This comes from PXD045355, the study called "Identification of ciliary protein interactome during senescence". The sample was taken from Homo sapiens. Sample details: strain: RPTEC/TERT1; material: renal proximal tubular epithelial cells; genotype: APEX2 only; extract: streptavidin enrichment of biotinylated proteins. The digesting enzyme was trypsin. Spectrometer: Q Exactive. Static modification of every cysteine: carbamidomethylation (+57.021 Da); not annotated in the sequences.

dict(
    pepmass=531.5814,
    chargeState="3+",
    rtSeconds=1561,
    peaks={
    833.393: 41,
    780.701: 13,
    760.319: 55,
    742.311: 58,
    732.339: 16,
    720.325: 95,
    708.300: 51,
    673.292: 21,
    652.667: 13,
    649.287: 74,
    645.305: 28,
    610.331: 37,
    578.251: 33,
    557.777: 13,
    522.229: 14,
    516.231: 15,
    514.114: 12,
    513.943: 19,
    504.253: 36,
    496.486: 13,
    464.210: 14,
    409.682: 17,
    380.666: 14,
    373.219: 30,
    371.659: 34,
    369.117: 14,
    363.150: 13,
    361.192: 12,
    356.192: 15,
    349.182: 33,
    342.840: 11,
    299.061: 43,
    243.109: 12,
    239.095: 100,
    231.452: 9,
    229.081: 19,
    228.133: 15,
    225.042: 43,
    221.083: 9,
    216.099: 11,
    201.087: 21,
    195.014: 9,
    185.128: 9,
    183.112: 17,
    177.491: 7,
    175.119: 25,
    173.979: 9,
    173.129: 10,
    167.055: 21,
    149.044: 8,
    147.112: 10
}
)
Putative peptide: DRDGTQSLAANDSSR
Reliability: 99%
PTMs: none
Elemental formula: C60H101N23O28
Calculated monoisotopic mass: 1591.7186 Da
Intensity explained: 36%
Bonds covered: 8 of 14
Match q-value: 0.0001
Source protein: Protein DOP1B (DOP1B, Q9Y3R5)
Location: 664-678
Measured neutral mass: 1591.722 Da
Marked peaks: 720.325 (y7), 649.287 (y6), 742.311 (b7-H2O), 760.319 (b7), 371.659 (b7-H2O²⁺), 578.251 (y5), 349.182 (y3), 175.119 (y1), 673.292 (b6), 464.210 (y4), 380.666 (b7²⁺)